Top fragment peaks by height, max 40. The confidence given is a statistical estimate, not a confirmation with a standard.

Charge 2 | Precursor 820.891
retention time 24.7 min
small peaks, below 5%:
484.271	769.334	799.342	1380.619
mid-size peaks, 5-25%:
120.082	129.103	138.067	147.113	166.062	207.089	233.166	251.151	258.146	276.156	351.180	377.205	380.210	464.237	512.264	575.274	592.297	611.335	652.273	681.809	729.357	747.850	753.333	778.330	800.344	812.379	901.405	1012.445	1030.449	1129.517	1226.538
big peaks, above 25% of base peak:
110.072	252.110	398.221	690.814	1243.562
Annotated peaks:
m/z 147.113: y1
m/z 276.156: y2
m/z 377.205: y3
m/z 464.237: y4
m/z 592.297: y5
m/z 729.357: y6
m/z 901.405: y8
m/z 1030.449: y9
m/z 1129.517: y10
m/z 1243.562: y11
m/z 1380.619: y12
m/z 690.814: y12²⁺
m/z 398.221: b3
m/z 512.264: b4
m/z 611.335: b5
m/z 129.103: y1-H2O
m/z 258.146: y2-H2O
m/z 575.274: y5-NH3
m/z 1012.445: y9-H2O
m/z 1226.538: y11-NH3
m/z 681.809: y12-H2O²⁺
m/z 380.210: b3-H2O
m/z 233.166: a2
m/z 484.271: a4
m/z 812.379: precursor-NH3²⁺
m/z 251.151: int. LH
m/z 252.110: int. HN
m/z 351.180: int. HNV
m/z 110.072: Imm-H
m/z 120.082: Imm-F
Candidate: FLHNVEGDHQSTEK
Certainty: confident, 99%
Other candidates: none found
Mods: none
Molecular formula: C70H105N21O25
Calculated mass: 1639.7590 Da
Share of listed intensity explained: 89%
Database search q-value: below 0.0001
From protein: PhoD-like phosphatase domain-containing protein (CAALFM_C504950CA, A0A1D8PP33)
Protein's organism: Candida albicans
Precursor neutral mass: 1639.767 Da
Order not fixed by the main ion series: F1-L2, G7-D8

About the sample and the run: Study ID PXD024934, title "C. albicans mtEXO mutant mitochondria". Organism of origin: Candida albicans. Isolated mitochondria; filter-aided sample preparation with trypsin digestion on 30 kDa spin filters; LC-MS/MS on an LTQ Orbitrap Elite. The sample: material: isolated mitochondria; extract: FASP trypsin digest. Proteins were cut into peptides with trypsin. Note that the data were acquired on LTQ Orbitrap Elite with HCD fragmentation.